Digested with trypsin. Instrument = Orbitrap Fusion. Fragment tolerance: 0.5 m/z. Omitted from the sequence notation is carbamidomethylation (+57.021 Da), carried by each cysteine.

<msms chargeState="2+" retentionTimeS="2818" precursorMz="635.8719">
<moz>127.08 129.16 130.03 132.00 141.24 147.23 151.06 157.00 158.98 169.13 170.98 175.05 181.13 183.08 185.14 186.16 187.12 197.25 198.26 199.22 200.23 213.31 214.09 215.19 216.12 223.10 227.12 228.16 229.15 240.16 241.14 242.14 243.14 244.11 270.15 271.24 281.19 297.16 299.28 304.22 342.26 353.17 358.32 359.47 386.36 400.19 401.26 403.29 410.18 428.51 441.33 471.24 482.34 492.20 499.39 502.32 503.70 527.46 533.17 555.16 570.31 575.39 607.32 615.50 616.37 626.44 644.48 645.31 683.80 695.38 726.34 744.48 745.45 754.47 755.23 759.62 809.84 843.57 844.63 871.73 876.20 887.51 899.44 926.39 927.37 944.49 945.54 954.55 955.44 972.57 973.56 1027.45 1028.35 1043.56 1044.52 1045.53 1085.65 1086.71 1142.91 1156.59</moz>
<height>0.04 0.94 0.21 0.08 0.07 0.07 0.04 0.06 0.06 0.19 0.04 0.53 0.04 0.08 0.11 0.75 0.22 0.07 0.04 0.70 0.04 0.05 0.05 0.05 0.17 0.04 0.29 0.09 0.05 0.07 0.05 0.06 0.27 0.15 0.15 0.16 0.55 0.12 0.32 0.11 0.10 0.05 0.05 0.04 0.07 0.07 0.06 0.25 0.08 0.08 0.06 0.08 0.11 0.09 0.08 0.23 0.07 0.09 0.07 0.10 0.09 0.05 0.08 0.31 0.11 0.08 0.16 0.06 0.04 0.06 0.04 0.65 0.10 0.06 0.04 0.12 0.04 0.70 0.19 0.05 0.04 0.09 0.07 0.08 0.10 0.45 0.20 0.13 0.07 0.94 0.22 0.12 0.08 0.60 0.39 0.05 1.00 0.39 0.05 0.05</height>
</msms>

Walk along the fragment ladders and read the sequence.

The neutral mass calculated from the precursor m/z 635.8719 and charge 2+ is 1269.729 Da.

y ladder, starting at 19.018 for water plus a proton, read from the C-terminus:
y1 175.05: +156.03 = R
y2 304.22: +129.17 = E
y3 403.29: +99.07 = V
y4 502.32: +99.03 = V
y5 615.50: +113.18 = L/I
y6 744.48: +128.98 = E
y7 843.57: +99.09 = V
y8 972.57: +129.00 = E
y9 1085.65: +113.08 = L/I
MH+ exceeds the last y ion by 185.09, corresponding to possibly A + N, or G + K/Q (order not shown)

Series: b; read from: N-terminus; start: a proton (1.007):
b2 186.16: +185.15 = possibly A + N, or G + K/Q (order not shown)
b3 299.28: +113.12 = L/I
b5 527.46: +228.18 = possibly D + L/I, or E + V, or M + P, or N + N (order not shown)

What the steps support is [185.15]LEVELVVER; they leave the rest open. L is written for L/I.

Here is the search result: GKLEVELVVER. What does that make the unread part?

The gap of 185.15 is GK, calculated 185.116.
The peptide's calculated mass is 1269.729 Da.

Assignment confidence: 0.99
Marked peaks:
169.13  b2-17
175.05  y1
186.16  b2
271.24  a3
281.19  b3-18
299.28  b3
304.22  y2
403.29  y3
499.39  a5
502.32  y4
527.46  b5
607.32  y10^2
615.50  y5
616.37  y5 iso1
744.48  y6
745.45  y6 iso1
843.57  y7
844.63  y7 iso1
954.55  y8-18
955.44  y8-18 iso1
972.57  y8
973.56  y8 iso1
1085.65  y9
1086.71  y9 iso1